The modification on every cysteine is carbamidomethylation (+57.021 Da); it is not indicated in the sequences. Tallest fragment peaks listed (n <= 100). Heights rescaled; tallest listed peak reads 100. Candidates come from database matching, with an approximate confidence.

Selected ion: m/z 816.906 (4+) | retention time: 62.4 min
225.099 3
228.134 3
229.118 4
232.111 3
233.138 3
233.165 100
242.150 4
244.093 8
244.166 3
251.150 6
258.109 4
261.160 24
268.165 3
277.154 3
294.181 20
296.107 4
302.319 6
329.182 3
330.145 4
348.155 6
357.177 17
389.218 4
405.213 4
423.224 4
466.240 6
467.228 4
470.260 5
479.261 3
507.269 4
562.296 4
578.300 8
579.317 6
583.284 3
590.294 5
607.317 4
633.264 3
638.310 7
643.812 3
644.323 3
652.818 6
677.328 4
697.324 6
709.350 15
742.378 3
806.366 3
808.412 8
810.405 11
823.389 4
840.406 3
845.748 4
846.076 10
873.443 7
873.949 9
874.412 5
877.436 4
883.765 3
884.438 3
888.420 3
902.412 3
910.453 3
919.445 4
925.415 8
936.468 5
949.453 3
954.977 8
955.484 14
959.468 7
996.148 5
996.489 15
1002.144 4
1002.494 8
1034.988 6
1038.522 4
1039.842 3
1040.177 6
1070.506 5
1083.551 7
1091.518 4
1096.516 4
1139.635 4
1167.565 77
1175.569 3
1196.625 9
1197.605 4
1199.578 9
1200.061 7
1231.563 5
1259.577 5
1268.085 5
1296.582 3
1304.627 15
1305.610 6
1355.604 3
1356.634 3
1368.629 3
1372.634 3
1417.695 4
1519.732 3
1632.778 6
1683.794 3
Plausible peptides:
- FLQDLIHSELCYINTLHPDFVASQEFK	confident
Calculated monoisotopic mass: 3263.5961 Da
Backbone bonds with an ion: 21 of 26
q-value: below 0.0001
Species: Giardia duodenalis
Order taken from the database: D4-I6, S8-E9, N14-T15, S23-Q24
Assigned peaks: 233.165 a2 | 1167.565 y10 | 261.160 b2 | 294.181 y2 | 357.177 internal-LQD | 1304.627 y11 | 709.350 y6 | 955.484 y8 | 846.076 y21 3+ isotope | 873.949 y15 2+ isotope | 1196.625 b10 | 1199.578 y20 2+ | 808.412 y7 | 954.977 y16 2+ | 244.093 internal-QD | 959.468 y24 3+ | 873.443 y15 2+ | 1083.551 b9 | 638.310 y5 | 1040.177 b26 3+ | 652.818 y11 2+ | 1632.778 b13 | 251.150 internal-IH | 466.240 internal-NTLH | 1034.988 y17 2+ | 1268.085 y21 2+ | 470.260 internal-LQDL | 1259.577 y21-NH3 2+ | 1070.506 y9 | 1417.695 y12 | 242.150 internal-LQ | 423.224 y3 | 405.213 y3-H2O | 845.748 y21 3+ | 389.218 b3 | 1002.144 y25 3+ | 229.118 internal-DL | 1091.518 y18 2+ | 258.109 internal-QE | 228.134 internal-IN | 1519.732 b12 | 225.099 internal-HS | 479.261 internal-DLIH | 277.154 y2-NH3 | 1039.842 y26 3+ | 329.182 internal-INT | 643.812 y11-H2O 2+

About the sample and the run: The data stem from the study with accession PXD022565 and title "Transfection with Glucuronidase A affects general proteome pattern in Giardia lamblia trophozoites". Biological source: Giardia duodenalis assemblage B. Trophozoite pellets lysed in 8 M urea, reduced, alkylated, acetone precipitated, trypsin digested; 500 ng injected in triplicate on EASY-nLC 1000 C18 60 min gradient, Q Exactive HF, top-15 data-dependent acquisition. Sample details: strain: WBC6; material: trophozoites; genotype: wild type (untransfected); medium: modified TYI-S-33. Proteins were digested with trypsin. Measured on Q Exactive HF (HCD).